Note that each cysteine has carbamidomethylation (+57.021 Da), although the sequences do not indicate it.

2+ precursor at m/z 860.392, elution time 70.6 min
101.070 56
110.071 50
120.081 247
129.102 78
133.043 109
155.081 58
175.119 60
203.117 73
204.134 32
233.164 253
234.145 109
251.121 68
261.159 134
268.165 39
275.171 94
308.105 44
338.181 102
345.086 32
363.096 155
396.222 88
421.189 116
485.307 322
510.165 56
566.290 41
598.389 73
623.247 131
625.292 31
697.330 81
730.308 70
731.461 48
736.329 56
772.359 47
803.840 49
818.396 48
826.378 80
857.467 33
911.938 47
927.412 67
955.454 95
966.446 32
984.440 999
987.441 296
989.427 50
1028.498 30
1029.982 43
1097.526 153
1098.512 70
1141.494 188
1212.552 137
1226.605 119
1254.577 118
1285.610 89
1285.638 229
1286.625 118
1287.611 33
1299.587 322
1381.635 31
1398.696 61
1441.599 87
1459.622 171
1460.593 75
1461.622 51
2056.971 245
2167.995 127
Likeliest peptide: IFCSDIGTEMEVYR 0.99
Modifications: only the fixed ones
Molecular formula: C74H114N18O25S2
Monoisotopic mass: 1718.7644 Da
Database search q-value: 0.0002
Ion assignments:
120.081: immonium F
133.043: immonium C(cam)
175.119: y1
233.164: a2
261.159: b2
308.105: internal-FC
338.181: y2
345.086: internal-CSD-H2O
363.096: internal-CSD
421.189: b3
510.165: internal-FCSD
566.290: y4
623.247: b5
697.330: y5
730.308: y12(2+)
736.329: b6
803.840: y13(2+)
826.378: y6
927.412: y7
984.440: y8
1097.526: y9
1212.552: y10
1299.587: y11
1441.599: y12-H2O
1459.622: y12
Another precursor seems to contribute: FMEVHTNQPGLQFSTANHLPSEDGSDIPIAGK, charge 4, m/z 860.17; its peaks: y2 204.134, y3 275.171, y5 485.307, y6 598.389, y9 857.467

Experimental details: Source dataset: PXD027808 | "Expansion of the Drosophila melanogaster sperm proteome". The specimen is from Drosophila melanogaster. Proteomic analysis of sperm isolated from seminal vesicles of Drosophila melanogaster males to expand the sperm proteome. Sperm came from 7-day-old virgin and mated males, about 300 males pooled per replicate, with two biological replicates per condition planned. The sample: strain: w1118; material: sperm from seminal vesicles; time: 7 days old; medium: cornmeal medium. The digesting enzyme was trypsin. Spectra were acquired on Q Exactive.